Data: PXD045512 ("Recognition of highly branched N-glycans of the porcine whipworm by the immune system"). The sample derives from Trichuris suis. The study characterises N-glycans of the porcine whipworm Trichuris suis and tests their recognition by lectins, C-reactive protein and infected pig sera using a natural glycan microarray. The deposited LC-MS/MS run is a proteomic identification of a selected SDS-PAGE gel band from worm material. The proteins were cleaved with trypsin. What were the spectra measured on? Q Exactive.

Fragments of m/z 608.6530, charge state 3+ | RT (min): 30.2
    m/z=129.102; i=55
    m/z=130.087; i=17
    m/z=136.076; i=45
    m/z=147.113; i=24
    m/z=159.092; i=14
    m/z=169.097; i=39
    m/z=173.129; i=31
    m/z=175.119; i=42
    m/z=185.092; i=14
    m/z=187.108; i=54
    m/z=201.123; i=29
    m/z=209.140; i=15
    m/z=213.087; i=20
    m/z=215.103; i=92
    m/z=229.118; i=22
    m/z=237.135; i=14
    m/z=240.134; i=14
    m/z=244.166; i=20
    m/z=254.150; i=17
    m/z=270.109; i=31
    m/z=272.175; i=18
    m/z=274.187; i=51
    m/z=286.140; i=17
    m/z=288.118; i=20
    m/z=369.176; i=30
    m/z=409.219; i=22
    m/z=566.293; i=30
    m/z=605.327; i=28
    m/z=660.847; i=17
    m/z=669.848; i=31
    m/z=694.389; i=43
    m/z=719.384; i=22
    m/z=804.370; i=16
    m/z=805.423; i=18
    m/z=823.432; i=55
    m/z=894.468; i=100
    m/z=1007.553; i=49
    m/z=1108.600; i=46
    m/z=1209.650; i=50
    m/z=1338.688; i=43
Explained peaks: y_7 (894.468), b_2 (215.103), y_6 (823.432), a_2 (187.108), y_2 (274.187), y_10 (1209.650), y_8 (1007.553), y_9 (1108.600), imm Y (136.076), y_11 (1338.688), y_5 (694.389), y_1 (175.119), internal DAT-H2O (270.109), internal TV-CO (173.129), y_11++ (669.848), y_4 (566.293), b_4-H2O (369.176), internal TV (201.123), y_10++ (605.327), internal VE (229.118), y_12++ (719.384), internal DAT (288.118), y_14++ (805.423), b_3 (286.140), y_11-H2O++ (660.847)
Candidates:
1) VDATVETTLAEKYEVR, probability 99%
Modified residues: none | Chemical formula: C79H130N20O29 | Precursor mass error: +3.2 ppm | Source protein: Protein disulfide-isomerase (M513_06612, A0A085N2H7) | Species: Trichuris suis